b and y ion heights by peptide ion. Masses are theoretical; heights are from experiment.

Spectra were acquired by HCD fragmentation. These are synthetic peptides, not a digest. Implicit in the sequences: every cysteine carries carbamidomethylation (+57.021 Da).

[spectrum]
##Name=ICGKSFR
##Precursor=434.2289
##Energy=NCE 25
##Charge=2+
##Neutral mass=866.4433
175.119 3.2 "y1"
274.122 15.4 "b2"
297.672 1.4 "y5(2+)"
331.143 1.1 "b3"
377.687 100.0 "y6(2+)"
409.219 9.8 "y3"
537.314 3.3 "y4"
594.336 64.6 "y5"
754.366 27.1 "y6"

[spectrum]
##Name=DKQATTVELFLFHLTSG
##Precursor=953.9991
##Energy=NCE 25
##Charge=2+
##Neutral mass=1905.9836
244.129 28.5 "b2"
372.188 21.0 "b3"
443.225 27.2 "b4"
514.262 29.5 "y5"
544.273 18.1 "b5"
645.320 16.4 "b6"
661.330 22.9 "y6"
744.389 33.8 "b7"
765.901 58.0 "b13(2+)"
822.443 100.0 "b14(2+)"
872.967 92.8 "b15(2+)"
896.486 27.3 "y16(2+)"
916.483 64.6 "b16(2+)"
921.483 27.5 "y8"
986.515 12.2 "b9"
1034.567 12.2 "y9"
1133.584 20.5 "b10"
1163.609 43.0 "y10"
1246.668 10.2 "b11"
1262.678 10.8 "y11"
1363.726 15.4 "y12"
1464.773 13.2 "y13"

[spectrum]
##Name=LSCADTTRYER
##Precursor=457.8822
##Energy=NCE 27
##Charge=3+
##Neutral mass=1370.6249
175.119 4.9 "y1"
201.123 5.6 "b2"
304.162 0.3 "y2"
361.154 0.3 "b3"
362.690 0.3 "y5(2+)"
413.214 10.6 "y6(2+)"
467.225 0.8 "y3"
470.728 6.2 "y7(2+)"
506.246 17.5 "y8(2+)"
586.262 59.5 "y9(2+)"
629.778 100.0 "y10(2+)"

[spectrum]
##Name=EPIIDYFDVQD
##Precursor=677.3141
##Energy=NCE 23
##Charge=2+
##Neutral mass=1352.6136
262.103 47.4 "y2"
361.172 6.8 "y3"
453.271 8.4 "b4"
731.361 10.4 "b6"
878.429 14.4 "b7"
993.456 100.0 "b8"
1092.525 35.4 "b9"
1220.583 9.3 "b10"